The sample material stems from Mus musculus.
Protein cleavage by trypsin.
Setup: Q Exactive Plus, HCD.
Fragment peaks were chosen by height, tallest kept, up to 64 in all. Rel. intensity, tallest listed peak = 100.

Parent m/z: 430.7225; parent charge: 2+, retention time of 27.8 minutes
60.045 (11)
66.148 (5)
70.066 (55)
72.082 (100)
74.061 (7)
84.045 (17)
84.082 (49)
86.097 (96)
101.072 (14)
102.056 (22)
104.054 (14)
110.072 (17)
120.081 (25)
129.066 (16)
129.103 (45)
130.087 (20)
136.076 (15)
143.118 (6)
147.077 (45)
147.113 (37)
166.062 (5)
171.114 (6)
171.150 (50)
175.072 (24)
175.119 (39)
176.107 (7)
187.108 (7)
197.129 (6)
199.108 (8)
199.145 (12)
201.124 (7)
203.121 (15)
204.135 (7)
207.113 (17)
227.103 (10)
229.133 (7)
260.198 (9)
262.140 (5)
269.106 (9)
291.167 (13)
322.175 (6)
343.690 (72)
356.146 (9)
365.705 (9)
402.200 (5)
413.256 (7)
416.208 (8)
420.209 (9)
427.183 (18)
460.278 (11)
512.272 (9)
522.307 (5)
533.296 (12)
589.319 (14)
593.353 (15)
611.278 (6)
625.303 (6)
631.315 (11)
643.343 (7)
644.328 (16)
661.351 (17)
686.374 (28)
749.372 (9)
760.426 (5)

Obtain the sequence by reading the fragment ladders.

The precursor is at m/z 430.7225, its charge is 2+, and its neutral mass is 859.430 Da.

In the y series, reading runs from the C-terminus and begins at water plus a proton (19.018):
y1 147.113: +128.095 = K
y2 260.198: +113.085 = L/I
y4 460.278: +200.080 = a gap that could be A + E
y5 589.319: +129.041 = E
y6 686.374: +97.055 = P
Remainder from the last y ion to MH+: 174.06 = a gap consistent with S + S

Reading, N- to C-terminus: [174.06 Da]PE[200.080 Da]LK (unresolved stretches are given as masses). Leu and Ile weigh the same, so both are written L.

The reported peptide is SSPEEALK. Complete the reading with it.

SS accounts for the 174.06 gap (calc. 174.064).
EA accounts for the 200.080 gap (calc. 200.080).
Its calculated mass is 859.429 Da, and the precursor gives 859.430.

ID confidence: 99%
Annotated peaks: y1+ at 147.11; y2+ at 260.20; y4+ at 460.28; y5+ at 589.32; y6+ at 686.37; y6++ at 343.69; b2+ at 175.07; y1-H2O+ at 129.10; y1-NH3+ at 130.09; a1+ at 60.05; a2+ at 147.08; PEE internal at 356.15; PEEA internal at 427.18; immonium P at 70.07; immonium E-H2O at 84.05; immonium K-NH3 at 84.08; immonium L/I at 86.10; immonium E at 102.06
Another precursor seems to contribute: VVQLEGSK (2+, m/z 430.25): b2+ at 199.15; y3+ at 291.17; y4+ at 420.21; y5+ at 533.30; y6+ at 661.35; y7+ at 760.43